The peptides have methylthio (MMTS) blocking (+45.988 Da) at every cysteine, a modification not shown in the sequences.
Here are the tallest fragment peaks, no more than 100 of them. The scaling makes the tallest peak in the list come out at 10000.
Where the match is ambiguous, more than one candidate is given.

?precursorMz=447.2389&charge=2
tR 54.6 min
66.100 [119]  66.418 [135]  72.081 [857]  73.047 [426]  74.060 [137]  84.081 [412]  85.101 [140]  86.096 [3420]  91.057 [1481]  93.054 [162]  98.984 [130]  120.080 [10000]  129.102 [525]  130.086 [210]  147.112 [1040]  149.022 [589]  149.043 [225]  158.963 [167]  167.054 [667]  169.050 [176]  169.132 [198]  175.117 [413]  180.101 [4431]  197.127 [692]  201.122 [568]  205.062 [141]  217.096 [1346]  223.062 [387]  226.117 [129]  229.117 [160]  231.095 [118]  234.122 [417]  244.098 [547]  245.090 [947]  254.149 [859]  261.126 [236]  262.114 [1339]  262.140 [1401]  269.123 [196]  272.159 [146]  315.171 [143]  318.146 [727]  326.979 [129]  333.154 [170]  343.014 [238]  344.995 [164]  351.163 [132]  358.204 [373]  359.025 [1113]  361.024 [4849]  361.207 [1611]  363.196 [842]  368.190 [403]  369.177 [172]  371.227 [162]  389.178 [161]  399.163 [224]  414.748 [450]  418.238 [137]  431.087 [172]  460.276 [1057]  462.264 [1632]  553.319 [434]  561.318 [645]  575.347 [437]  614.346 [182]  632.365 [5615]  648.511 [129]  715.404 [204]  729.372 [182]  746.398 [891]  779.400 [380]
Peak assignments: Imm-F at 120.080; y6 at 632.365; y3 at 361.207; y2 at 262.140; b2 at 262.114; y4 at 460.276; y1 at 147.112; b2-17 at 245.090; y7 at 746.398; Imm-V at 72.081; y5 at 561.318; TV internal at 201.122; y1-18 at 129.102; a2 at 234.122; Imm-K-17 at 84.081; y1-17 at 130.086; y7-17 at 729.372; y6-18 at 614.346; b3 at 333.154; ATVV internal at 371.227; y5-18^2 at 272.159; Imm-T at 74.060
Best candidate: FNATVVDK
Assignment confidence: 99%
Lower-ranked matches: none close
Mods: none
Molecular formula: C40H64N10O13
Mass error: -2.4 ppm
Matched intensity: 48%
Cleavages seen: 7 of 7

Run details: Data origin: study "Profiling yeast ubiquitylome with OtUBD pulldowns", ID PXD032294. The material is from Saccharomyces cerevisiae. Experimental condition: material: whole cell lysate, affinity pulldown eluate; medium: YPD; time: mid-exponential phase. Digestion enzyme: trypsin. Which instrument? Q Exactive.